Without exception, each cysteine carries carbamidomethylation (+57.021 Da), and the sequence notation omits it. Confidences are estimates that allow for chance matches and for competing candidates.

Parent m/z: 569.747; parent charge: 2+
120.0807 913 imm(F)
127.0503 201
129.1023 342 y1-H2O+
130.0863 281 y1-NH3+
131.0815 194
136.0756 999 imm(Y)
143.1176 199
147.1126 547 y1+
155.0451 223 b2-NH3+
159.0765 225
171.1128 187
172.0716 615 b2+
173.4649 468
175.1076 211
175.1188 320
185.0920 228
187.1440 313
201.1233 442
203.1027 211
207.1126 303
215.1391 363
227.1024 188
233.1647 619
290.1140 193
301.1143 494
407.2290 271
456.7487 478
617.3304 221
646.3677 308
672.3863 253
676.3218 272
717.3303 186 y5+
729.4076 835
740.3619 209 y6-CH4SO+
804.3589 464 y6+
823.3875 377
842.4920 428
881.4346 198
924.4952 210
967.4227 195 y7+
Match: GNYSM[+15.9949]FFEK [0.99]
Matched intensity: 35%; Backbone bonds with an ion: 4 of 8; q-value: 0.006; Neutral mass: 1137.479 Da; Order taken from the database: G1-N2, M5-E8

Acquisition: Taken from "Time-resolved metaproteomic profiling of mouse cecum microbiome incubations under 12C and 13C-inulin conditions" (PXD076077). The proteins were cleaved with trypsin. MS2 spectra: HCD, acquired on Orbitrap Fusion.